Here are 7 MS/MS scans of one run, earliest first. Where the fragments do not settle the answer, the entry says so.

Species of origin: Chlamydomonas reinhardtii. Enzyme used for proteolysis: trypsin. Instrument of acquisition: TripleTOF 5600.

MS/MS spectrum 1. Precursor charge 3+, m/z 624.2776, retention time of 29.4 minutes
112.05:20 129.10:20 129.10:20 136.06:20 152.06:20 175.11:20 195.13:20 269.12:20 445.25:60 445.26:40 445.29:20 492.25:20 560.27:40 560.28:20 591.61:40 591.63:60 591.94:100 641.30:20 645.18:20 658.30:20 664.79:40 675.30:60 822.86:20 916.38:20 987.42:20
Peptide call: KGTQAGKDAS(ph)GDDDAGAAR
How sure: 85%
Close rivals: -
Ion assignments:
112.05 20 n/a
129.10 20 n/a
129.10 20 n/a
136.06 20 n/a
152.06 20 n/a
175.11 20 n/a
195.13 20 n/a
269.12 20 n/a
445.25 60 y5
445.26 40 n/a
445.29 20 n/a
492.25 20 b11-H3PO4^2+
560.27 40 n/a
560.28 20 y6
591.61 40 precursor-H3PO4^3+
591.63 60 n/a
591.94 100 n/a
641.30 20 n/a
645.18 20 n/a
658.30 20 n/a
664.79 40 b14-H3PO4^2+
675.30 60 y7
822.86 20 y18-H3PO4^2+
916.38 20 y10-H3PO4
987.42 20 y11-H3PO4

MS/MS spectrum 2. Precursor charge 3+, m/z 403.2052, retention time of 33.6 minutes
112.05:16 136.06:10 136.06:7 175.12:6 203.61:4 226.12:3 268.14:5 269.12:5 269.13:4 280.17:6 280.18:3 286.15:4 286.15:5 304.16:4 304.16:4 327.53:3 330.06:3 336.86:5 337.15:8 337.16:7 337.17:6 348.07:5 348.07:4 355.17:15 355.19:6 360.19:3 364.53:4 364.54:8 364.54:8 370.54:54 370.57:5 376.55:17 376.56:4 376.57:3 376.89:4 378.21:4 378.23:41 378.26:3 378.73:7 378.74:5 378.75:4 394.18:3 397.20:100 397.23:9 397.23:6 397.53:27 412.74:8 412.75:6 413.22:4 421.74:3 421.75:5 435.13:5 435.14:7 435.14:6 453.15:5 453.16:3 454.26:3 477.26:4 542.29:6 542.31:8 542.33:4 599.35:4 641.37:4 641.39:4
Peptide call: ERS(ph)PVRVER
How sure: 55%
Close rivals: -
Ion assignments:
112.05 16 n/a
136.06 10 n/a
136.06 7 n/a
175.12 6 y1
203.61 4 n/a
226.12 3 n/a
268.14 5 b2-H2O
269.12 5 n/a
269.13 4 b2-NH3
280.17 6 y4^2+
280.18 3 n/a
286.15 4 b2
286.15 5 n/a
304.16 4 n/a
304.16 4 y2
327.53 3 n/a
330.06 3 n/a
336.86 5 n/a
337.15 8 n/a
337.16 7 n/a
337.17 6 n/a
348.07 5 n/a
348.07 4 n/a
355.17 15 b3-H3PO4
355.19 6 n/a
360.19 3 n/a
364.53 4 n/a
364.54 8 n/a
364.54 8 n/a
370.54 54 precursor-H3PO4^3+
370.57 5 n/a
376.55 17 n/a
376.56 4 n/a
376.57 3 n/a
376.89 4 n/a
378.21 4 n/a
378.23 41 y6^2+
378.26 3 n/a
378.73 7 n/a
378.74 5 n/a
378.75 4 n/a
394.18 3 b6-H2O^2+
397.20 100 precursor-H2O^3+
397.23 9 n/a
397.23 6 n/a
397.53 27 precursor-NH3^3+
412.74 8 y7-H3PO4^2+
412.75 6 n/a
413.22 4 n/a
421.74 3 n/a
421.75 5 n/a
435.13 5 n/a
435.14 7 b3-H2O
435.14 6 n/a
453.15 5 b3
453.16 3 n/a
454.26 3 n/a
477.26 4 n/a
542.29 6 n/a
542.31 8 y4-NH3
542.33 4 n/a
599.35 4 n/a
641.37 4 y5-NH3
641.39 4 n/a

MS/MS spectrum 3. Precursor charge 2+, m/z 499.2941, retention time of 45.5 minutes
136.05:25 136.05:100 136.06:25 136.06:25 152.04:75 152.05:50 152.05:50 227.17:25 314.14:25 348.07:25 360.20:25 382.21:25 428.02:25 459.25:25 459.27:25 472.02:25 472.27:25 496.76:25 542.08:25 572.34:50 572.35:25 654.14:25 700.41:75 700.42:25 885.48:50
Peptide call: no confident match

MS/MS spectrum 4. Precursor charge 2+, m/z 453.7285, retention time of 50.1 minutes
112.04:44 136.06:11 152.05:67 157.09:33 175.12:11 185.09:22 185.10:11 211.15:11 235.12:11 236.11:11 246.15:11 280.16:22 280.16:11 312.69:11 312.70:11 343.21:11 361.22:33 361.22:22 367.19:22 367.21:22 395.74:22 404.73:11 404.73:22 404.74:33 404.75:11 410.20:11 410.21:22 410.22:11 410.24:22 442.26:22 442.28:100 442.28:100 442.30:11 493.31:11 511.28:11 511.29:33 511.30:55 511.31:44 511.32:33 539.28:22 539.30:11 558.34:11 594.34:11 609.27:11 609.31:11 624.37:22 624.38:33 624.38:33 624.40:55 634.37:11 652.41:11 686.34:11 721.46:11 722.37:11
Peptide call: SPLS(ph)PVAR
How sure: 85%
Close rivals: -
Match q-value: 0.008
Ion assignments:
112.04 44 n/a
136.06 11 n/a
152.05 67 n/a
157.09 33 n/a
175.12 11 n/a
185.09 22 n/a
185.10 11 n/a
211.15 11 n/a
235.12 11 n/a
236.11 11 n/a
246.15 11 n/a
280.16 22 n/a
280.16 11 b3-H2O
312.69 11 n/a
312.70 11 y6-H3PO4^2+
343.21 11 n/a
361.22 33 n/a
361.22 22 y7-H3PO4^2+
367.19 22 b4-H3PO4
367.21 22 n/a
395.74 22 n/a
404.73 11 n/a
404.73 22 n/a
404.74 33 precursor-H3PO4^2+
404.75 11 n/a
410.20 11 n/a
410.21 22 y7^2+
410.22 11 n/a
410.24 22 n/a
442.26 22 n/a
442.28 100 y4
442.28 100 n/a
442.30 11 n/a
493.31 11 n/a
511.28 11 n/a
511.29 33 n/a
511.30 55 y5-H3PO4
511.31 44 n/a
511.32 33 n/a
539.28 22 n/a
539.30 11 n/a
558.34 11 n/a
594.34 11 n/a
609.27 11 y5
609.31 11 n/a
624.37 22 n/a
624.38 33 n/a
624.38 33 y6-H3PO4
624.40 55 n/a
634.37 11 n/a
652.41 11 n/a
686.34 11 n/a
721.46 11 n/a
722.37 11 y6

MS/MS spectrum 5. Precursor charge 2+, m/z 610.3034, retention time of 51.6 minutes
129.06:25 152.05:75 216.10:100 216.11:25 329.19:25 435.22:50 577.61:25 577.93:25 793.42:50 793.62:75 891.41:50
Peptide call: no confident match

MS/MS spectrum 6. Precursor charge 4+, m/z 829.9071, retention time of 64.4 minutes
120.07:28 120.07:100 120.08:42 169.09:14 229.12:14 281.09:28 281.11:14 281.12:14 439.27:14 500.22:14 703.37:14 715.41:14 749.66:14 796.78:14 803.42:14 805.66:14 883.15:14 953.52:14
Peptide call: none found

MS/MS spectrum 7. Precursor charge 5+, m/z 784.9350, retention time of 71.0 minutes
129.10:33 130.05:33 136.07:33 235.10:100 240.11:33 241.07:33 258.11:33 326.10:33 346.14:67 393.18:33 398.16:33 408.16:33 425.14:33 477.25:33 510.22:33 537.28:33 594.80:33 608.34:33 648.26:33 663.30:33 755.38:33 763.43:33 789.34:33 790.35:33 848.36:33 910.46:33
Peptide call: EGKPTM(ox)M(ox)PDT(ph)PAAQQEGEESEDFDDFYTAYRPR
How sure: 35%
Close rivals: EGKPTM(ox)M(ox)PDTPAAQQEGEES(ph)EDFDDFYTAYRPR (15%); EGKPT(ph)M(ox)M(ox)PDTPAAQQEGEESEDFDDFYTAYRPR (10%)
Ion assignments for the first candidate:
129.10 33 n/a
130.05 33 n/a
136.07 33 n/a
235.10 100 n/a
240.11 33 n/a
241.07 33 n/a
258.11 33 n/a
326.10 33 n/a
346.14 67 n/a
393.18 33 n/a
398.16 33 n/a
408.16 33 n/a
425.14 33 n/a
477.25 33 n/a
510.22 33 b9^2+
537.28 33 y8^2+
594.80 33 y9^2+
608.34 33 n/a
648.26 33 n/a
663.30 33 n/a
755.38 33 n/a
763.43 33 y6
789.34 33 b7-H2O
790.35 33 b7-H2O iso1
848.36 33 n/a
910.46 33 n/a